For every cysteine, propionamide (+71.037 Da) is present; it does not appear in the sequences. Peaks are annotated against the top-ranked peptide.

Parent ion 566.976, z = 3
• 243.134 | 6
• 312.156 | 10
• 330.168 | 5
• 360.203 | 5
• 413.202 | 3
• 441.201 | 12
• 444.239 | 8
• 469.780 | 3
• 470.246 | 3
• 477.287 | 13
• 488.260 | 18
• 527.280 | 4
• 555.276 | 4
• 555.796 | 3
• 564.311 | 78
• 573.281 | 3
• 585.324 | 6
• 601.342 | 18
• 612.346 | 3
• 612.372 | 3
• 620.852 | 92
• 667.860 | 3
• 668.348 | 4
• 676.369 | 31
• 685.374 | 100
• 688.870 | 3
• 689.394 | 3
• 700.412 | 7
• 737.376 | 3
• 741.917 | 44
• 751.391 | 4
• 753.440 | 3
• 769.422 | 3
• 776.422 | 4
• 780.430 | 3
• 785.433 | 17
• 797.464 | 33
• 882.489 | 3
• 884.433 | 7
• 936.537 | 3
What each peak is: 360.203 = y3 +QGR | 488.260 = y4 +Q | 601.342 = y5 +L | 700.412 = y6 +V | 797.464 = y7 +P | 477.287 = y8++ +R | 564.311 = y9++ +C | 620.852 = y10++ +L | 685.374 = y11++ +E | 741.917 = y12++ +L | 785.433 = y13++ +S | 330.168 = b3 +ESL | 470.246 = y4-H2O | 936.537 = y8-NH3 | 555.796 = y9-NH3++ | 612.346 = y10-NH3++ | 676.369 = y11-H2O++ | 776.422 = y13-H2O++ | 312.156 = b3-H2O | 441.201 = b4-H2O | 884.433 = b7-H2O | 243.134 = internal LE | 444.239 = internal LCR | 527.280 = internal CRPV | 573.281 = internal ELCR
Assignment: ESLELCRPVLQQGR (confident)
Modified residues: only the fixed ones | Calculated monoisotopic mass: 1697.8883 Da | Intensity explained: 91% | Backbone bonds with an ion: 11 of 13 | Protein's organism: Homo sapiens | Termini: one end was not made by the enzyme | Residues whose order the peaks leave open: Q12-R14

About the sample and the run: The sample was obtained from Homo sapiens. The sample: material: cerebral cortex; clinical group: Alzheimer disease; extract: sarkosyl-insoluble fraction. Proteins were cut into peptides with trypsin. Mass spectrometer used: timsTOF Pro.